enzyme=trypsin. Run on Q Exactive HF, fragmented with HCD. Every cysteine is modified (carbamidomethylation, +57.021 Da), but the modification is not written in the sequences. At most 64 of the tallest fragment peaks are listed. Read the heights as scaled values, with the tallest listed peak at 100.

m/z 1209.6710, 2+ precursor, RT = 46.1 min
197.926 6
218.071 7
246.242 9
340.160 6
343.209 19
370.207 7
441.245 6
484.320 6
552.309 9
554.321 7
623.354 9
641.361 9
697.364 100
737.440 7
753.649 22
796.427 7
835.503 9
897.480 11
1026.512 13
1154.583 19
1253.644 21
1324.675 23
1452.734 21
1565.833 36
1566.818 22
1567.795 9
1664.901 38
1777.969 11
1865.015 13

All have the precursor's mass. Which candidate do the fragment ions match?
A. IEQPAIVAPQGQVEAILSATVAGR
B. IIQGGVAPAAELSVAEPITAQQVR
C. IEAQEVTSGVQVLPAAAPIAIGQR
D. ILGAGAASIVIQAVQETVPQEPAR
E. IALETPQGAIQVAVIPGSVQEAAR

Candidate D: ILGAGAASIVIQAVQETVPQEPAR. A count of matched b and y ions gives 0 for A, 0 for B, 1 for C, 15 for D and 1 for E.

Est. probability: 99%
Assigned peaks: y3 at 343.209, b7 at 554.321, b8-H2O at 623.354, b8 at 641.361, y6 at 697.364, y7 at 796.427, b10-H2O at 835.503, y8 at 897.480, y9 at 1026.512, y10 at 1154.583, y11 at 1253.644, y12 at 1324.675, y13 at 1452.734, y14 at 1565.833, y15 at 1664.901, y16 at 1777.969, y17 at 1865.015